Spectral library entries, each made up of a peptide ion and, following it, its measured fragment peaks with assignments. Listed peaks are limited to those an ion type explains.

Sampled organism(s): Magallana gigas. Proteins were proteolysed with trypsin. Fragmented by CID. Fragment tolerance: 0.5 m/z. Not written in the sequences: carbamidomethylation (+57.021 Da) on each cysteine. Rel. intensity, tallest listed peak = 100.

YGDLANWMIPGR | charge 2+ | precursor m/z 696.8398
329.30	100	y3
336.21	8	b3
442.37	30	y4
443.34	6	y4 iso1
520.26	9	b5
573.36	31	y5
574.37	8	y5 iso1
634.40	6	b6
688.16	30	prec-H2O(2+)
759.45	21	y6
760.48	6	y6 iso1
803.35	15	b7-NH3
804.40	7	b7-NH3 iso1
820.42	10	b7
873.47	28	y7
874.47	8	y7 iso1
933.42	5	b8-H2O
934.40	16	b8-NH3
935.35	5	b8-NH3 iso1
944.48	25	y8
945.52	9	y8 iso1
951.33	19	b8
952.38	6	b8 iso1
1046.42	9	b9-H2O
1047.43	43	b9-NH3
1048.43	17	b9-NH3 iso1
1057.54	5	y9
1064.46	76	b9
1065.47	36	b9 iso1
Chance of being right: 0.99

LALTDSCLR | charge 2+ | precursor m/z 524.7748
185.12	9	b2
298.32	7	b3
399.34	7	b4
423.85	9	y7-H2O(2+)
432.90	47	y7(2+)
448.37	4	y3
468.44	10	y8(2+)
514.42	8	b5
515.90	100	prec-H2O(2+)
535.28	12	y4
536.39	5	y4 iso1
650.36	23	y5
651.40	7	y5 iso1
751.39	42	y6
752.41	12	y6 iso1
864.44	35	y7
865.47	12	y7 iso1
874.54	3	b8
935.52	5	y8
936.49	2	y8 iso1
Chance of being right: 0.99

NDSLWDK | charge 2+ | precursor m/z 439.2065
202.11	7	a2
213.14	5	b2-NH3
230.16	36	b2
262.24	6	y2
317.27	5	b3
448.30	25	y3
561.33	20	y4
630.42	4	y5-H2O
648.36	100	y5
649.35	20	y5 iso1
731.32	5	b6
763.42	8	y6
Chance of being right: 0.99

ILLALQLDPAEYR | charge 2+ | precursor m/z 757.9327
338.33	10	y2
411.41	18	b4
496.48	10	y8(2+) or a5
524.42	19	b5
635.38	100	y5
636.43	41	y5 iso1
652.44	35	b6
653.49	11	b6 iso1
748.80	31	prec-H2O(2+)
750.43	55	y6
765.63	16	b7
863.52	62	y7
864.52	23	y7 iso1
880.56	30	b8
881.64	16	b8 iso1
991.51	55	y8
992.51	29	y8 iso1
1104.59	24	y9
1105.57	14	y9 iso1
1175.65	15	y10
1176.68	9	y10 iso1
1177.72	10	b11
Chance of being right: 0.99

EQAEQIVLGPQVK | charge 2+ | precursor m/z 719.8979
471.38	40	y4
528.32	100	y5
568.24	9	b5-H2O
586.28	5	b5
641.45	55	y6
681.32	42	b6-H2O
699.32	14	b6
710.62	41	prec-H2O(2+)
740.53	39	y7
741.44	6	y7 iso1
780.43	42	b7-H2O
798.47	16	b7
853.54	18	y8
893.46	23	b8-H2O
911.49	35	b8
950.52	8	b9-H2O
968.49	31	b9
981.59	14	y9
1065.50	27	b10
1066.45	14	b10 iso1
1181.65	8	y11
1292.62	6	b12
Chance of being right: 0.99